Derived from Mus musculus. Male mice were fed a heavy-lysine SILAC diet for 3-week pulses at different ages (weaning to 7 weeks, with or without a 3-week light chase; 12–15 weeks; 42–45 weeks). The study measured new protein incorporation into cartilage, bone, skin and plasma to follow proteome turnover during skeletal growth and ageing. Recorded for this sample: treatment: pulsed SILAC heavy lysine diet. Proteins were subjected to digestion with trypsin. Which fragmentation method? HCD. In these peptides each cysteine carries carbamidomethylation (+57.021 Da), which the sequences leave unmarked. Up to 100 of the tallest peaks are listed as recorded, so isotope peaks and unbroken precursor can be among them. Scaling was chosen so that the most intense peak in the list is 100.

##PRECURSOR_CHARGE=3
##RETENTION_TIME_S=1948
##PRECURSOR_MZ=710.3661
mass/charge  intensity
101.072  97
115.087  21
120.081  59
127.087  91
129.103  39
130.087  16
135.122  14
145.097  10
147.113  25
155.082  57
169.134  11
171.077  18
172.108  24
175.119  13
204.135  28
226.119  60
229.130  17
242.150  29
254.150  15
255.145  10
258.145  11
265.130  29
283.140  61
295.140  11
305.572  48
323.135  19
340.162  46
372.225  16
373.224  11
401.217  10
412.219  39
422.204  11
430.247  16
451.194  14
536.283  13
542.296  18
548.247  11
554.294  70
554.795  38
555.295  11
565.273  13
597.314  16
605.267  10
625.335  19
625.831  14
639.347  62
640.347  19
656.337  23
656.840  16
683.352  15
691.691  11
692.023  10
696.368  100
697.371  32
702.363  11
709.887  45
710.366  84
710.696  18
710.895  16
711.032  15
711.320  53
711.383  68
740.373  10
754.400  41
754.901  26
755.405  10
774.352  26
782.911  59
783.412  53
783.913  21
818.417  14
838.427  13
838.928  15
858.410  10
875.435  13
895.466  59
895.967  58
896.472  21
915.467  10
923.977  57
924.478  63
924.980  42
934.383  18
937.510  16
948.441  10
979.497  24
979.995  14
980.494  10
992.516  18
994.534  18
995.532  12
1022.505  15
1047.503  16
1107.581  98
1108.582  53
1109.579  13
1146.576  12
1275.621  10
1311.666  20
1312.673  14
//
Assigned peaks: 147.113 y1 +K, 204.135 y2 +G, 372.225 y4 +PA, 542.296 y6 +P(+15.99)G, 639.347 y7 +P, 696.368 y8 +G, 937.510 y10 +P(+15.99)K, 994.534 y11 +G, 1107.581 y12 +P(+15.99), 554.294 y12++, 1311.666 y14 +GF, 656.337 y14++, 754.400 y16++ +PV, 782.911 y17++ +G, 895.466 y19++ +PQ, 923.977 y20++ +G, 155.082 b2 +GP, 283.140 b3 +Q, 340.162 b4 +G, 565.273 b6 +PQ, 818.417 b9 +GPV, 875.435 b10 +G, 1022.505 b11 +F, 129.103 y1-H2O, 130.087 y1-NH3, 258.145 y3-NH3, 412.219 y5-NH3, 838.427 y18-NH3++, 915.467 y20-NH3++, 979.497 y21-NH3++, 265.130 b3-H2O, 323.135 b4-NH3, 548.247 b6-NH3, 605.267 b7-NH3, 858.410 b10-NH3, 127.087 a2, 255.145 a3, 710.366 precursor+++, 171.077 int. P(+15.99)G, 226.119 int. PQ, 242.150 int. P(+15.99)K, 254.150 int. GPV, 401.217 int. PVGF, 536.283 int. PQGPVG, 101.072 immonium Q, 120.081 immonium F, 554.795 y12++ 13C, 555.295 y12++ 13C2, 640.347 y7 13C, 656.840 y14++ 13C, 697.371 y8 13C, 710.696 precursor+++ 13C, 711.032 precursor+++ 13C2, 754.901 y16++ 13C, 755.405 y16++ 13C2, 783.412 y17++ 13C, 783.913 y17++ 13C2, 838.928 y18-NH3++ 13C, 895.967 y19++ 13C, 896.472 y19++ 13C2, 924.478 y20++ 13C, 924.980 y20++ 13C2, 979.995 y21-NH3++ 13C, 980.494 y21-NH3++ 13C2, 995.532 y11 13C, 1108.582 y12 13C, 1109.579 y12 13C2, 1312.673 y14 13C
Candidate peptides:
#1 GPQGPQGPVGFP(+15.99)GP(+15.99)KGPP(+15.99)GPAGK: likely, 75%
#2 none of these: unlikely, 25%
Neutral mass: 2128.076 Da